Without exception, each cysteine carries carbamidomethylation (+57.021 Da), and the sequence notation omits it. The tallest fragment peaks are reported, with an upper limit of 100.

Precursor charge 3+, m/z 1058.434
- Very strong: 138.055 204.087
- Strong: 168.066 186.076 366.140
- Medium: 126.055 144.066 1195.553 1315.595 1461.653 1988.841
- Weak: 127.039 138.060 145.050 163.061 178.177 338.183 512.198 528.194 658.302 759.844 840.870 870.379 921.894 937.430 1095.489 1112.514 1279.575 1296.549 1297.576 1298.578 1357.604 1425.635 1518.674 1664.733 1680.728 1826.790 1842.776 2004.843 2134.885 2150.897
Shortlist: {"KNASNMEYR plus an N-glycan near 2061 Da; its composition is open": "highly likely"}
Observed mass: 3172.280 Da
Ion assignments:
138.055	HexNAc fragment oxonium
204.087	HexNAc oxonium
168.066	HexNAc-2H2O oxonium
366.140	HexHexNAc oxonium
186.076	HexNAc-H2O oxonium
1315.595	Y1+
1461.653	Y1+Fuc+
144.066	HexNAc fragment oxonium
1842.776	Y4+
1112.514	Y0+
658.302	Y1++
1518.674	Y2+
1664.733	Y2+Fuc+
1680.728	Y3+
2004.843	Y5+
512.198	HexHexNAcFuc oxonium
759.844	Y2++
338.183	y_2+
840.870	Y3++
528.194	Hex2HexNAc oxonium
870.379	y_7+
921.894	Y4++

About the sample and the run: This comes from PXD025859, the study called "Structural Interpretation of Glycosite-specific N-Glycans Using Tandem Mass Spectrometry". Sample details: organism: Mus musculus; material: brain; treatment: untreated; extract: MAX glycopeptide enrichment. Proteolysis was carried out with trypsin. Setup: Orbitrap Fusion Lumos, HCD.